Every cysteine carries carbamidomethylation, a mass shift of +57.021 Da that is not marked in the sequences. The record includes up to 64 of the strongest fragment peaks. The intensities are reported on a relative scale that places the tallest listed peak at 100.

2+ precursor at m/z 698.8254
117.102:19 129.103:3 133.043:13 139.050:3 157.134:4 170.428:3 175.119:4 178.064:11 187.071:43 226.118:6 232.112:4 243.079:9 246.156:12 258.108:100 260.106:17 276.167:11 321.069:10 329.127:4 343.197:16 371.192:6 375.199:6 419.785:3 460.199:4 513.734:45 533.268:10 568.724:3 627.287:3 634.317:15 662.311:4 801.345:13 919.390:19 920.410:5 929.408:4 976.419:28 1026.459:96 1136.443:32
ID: GEALPQSSHDEAR [99%]
Modified residues: none
Formula: C56H89N19O23
Theoretical neutral mass: 1395.6379 Da
Mass error: -1.2 ppm
Share of listed intensity explained: 60%
Bond coverage: 9 of 12
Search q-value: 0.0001
Protein match: Tetratricopeptide repeat protein (MXAN_0021, Q1DGB9)
Position in protein: 291-303
Organism: Myxococcus xanthus
Order not shown by the fragments: G1-E2, H9-D10
Assignments:
175.119,y1
246.156,y2
375.199,y3
627.287,y5
801.345,y7
929.408,y8
1026.459,y9
513.734,y9^2
187.071,b2
258.108,b3
371.192,b4
343.197,a4
226.118,internal PQ

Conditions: Sampled organism(s): Myxococcus xanthus DK 1622. Digestion was done with trypsin. MS used: Q Exactive.